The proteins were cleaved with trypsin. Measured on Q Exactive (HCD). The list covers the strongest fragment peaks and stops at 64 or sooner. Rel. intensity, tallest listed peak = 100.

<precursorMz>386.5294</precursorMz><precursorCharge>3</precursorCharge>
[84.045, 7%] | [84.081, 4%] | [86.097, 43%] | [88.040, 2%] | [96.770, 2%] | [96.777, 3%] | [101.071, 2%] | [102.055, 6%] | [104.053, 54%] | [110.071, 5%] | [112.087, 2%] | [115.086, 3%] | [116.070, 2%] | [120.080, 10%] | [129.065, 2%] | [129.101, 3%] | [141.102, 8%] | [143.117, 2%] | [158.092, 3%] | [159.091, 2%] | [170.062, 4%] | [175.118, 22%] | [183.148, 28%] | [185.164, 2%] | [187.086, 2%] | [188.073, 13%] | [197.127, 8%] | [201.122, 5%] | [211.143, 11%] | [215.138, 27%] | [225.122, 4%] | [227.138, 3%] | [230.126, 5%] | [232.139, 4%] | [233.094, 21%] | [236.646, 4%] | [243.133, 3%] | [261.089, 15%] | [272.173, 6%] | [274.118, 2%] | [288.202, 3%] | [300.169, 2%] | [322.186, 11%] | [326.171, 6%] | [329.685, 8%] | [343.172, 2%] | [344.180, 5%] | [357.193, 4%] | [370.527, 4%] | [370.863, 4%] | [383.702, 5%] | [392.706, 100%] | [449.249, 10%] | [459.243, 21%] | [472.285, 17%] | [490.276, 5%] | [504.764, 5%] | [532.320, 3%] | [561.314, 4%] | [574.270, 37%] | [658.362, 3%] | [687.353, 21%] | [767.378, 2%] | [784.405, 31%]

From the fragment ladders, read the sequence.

The precursor at m/z 386.5294, charge 3+, has a neutral mass of 1156.566 Da.

y series, reading in from the C-terminus, initial value water plus a proton (19.018):
y1 175.118: +156.100 = R
y2 322.186: +147.068 = F
y3 459.243: +137.057 = H
y4 574.270: +115.027 = D
y5 687.353: +113.083 = L/I
y6 784.405: +97.052 = P
Step from the final y ion to the whole peptide (MH+): 373.17 = unidentified residues

Together the steps give <373.17>PLDHFR, with each open stretch written as its mass. Mass does not tell L from I, so L stands for either.

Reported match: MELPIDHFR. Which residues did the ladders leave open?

The gap of 373.17 is MEL, calculated 373.167.
Calculated mass 1156.570 Da; observed 1156.566 Da.

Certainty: high, 99%
Labelled peaks: y1 +R (175.12) | y2 +F (322.19) | y3 +H (459.24) | y3++ (230.13) | y4 +D (574.27) | y5 +I (687.35) | y5++ (344.18) | y6 +P (784.41) | y6++ (392.71) | y7++ +L (449.25) | b2 +ME (261.09) | y1-NH3 (158.09) | y6-NH3 (767.38) | y6-H2O++ (383.70) | y8-H2O++ (504.76) | a2 (233.09) | LP-CO internal (183.15) | LP internal (211.14) | EL-CO internal (215.14) | EL-H2O internal (225.12) | EL internal (243.13) | PID internal (326.17) | Imm-E-H2O (84.05) | Imm-L/I (86.10) | Imm-D (88.04) | Imm-E (102.06) | Imm-M (104.05) | Imm-H (110.07) | Imm-R-NH3 (112.09) | Imm-F (120.08)